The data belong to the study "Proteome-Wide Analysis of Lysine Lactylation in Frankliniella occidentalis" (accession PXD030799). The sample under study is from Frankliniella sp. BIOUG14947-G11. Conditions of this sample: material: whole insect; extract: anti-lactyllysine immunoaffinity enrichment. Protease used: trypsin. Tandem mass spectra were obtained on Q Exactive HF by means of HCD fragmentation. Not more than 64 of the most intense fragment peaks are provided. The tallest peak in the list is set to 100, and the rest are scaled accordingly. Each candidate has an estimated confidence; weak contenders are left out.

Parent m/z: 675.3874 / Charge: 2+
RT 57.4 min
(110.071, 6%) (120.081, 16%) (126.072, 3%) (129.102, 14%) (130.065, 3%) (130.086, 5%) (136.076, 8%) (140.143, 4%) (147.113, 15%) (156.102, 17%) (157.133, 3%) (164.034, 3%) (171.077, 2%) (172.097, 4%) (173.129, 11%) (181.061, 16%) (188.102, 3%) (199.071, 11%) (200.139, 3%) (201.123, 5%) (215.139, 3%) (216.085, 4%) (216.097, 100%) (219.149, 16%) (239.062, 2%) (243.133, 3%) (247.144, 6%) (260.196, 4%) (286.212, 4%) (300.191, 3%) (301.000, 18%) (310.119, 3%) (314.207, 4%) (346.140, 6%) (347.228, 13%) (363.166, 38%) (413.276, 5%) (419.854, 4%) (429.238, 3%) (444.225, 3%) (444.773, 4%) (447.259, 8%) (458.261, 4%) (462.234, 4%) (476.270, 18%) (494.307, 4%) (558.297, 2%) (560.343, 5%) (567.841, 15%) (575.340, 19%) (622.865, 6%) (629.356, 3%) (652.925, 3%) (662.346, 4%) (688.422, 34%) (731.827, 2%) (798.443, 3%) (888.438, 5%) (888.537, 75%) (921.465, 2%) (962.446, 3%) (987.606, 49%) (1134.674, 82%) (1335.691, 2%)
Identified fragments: 216.097 [b2]; 1134.674 [y9]; 888.537 [y7]; 987.606 [y8]; 363.166 [b3]; 688.422 [y6]; 575.340 [y5]; 476.270 [y4]; 120.081 [Imm-F]; 219.149 [internal FV-CO]; 567.841 [y9²⁺]; 147.113 [y1]; 129.102 [y1-H2O]; 347.228 [y3]; 199.071 [b2-NH3]; 173.129 [internal SI-CO]; 447.259 [internal FVK[Lactyl]]; 622.865 [y10-H2O²⁺]; 346.140 [b3-NH3]; 247.144 [internal FV]; 201.123 [internal SI]; 130.086 [y1-NH3]; 413.276 [internal VK[Lactyl]L]; 560.343 [internal FVK[Lactyl]L]; 314.207 [internal K[Lactyl]L]; 494.307 [y8²⁺]; 444.773 [y7²⁺]; 462.234 [b4]; 458.261 [y4-H2O]; 286.212 [internal K[Lactyl]L-CO]; 662.346 [b5]; 260.196 [y2]; 188.102 [a2]; 300.191 [internal VK[Lactyl]]; 444.225 [b4-H2O]; 429.238 [b7-NH3²⁺]
Leading candidate: SQFVK[Lactyl]LVESIK
ID confidence: 0.90
Molecular formula: C62H104N14O19 | Precursor error: +0.0 ppm | Bonds covered: 9 of 10 | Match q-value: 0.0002 | Neutral mass: 1348.760 Da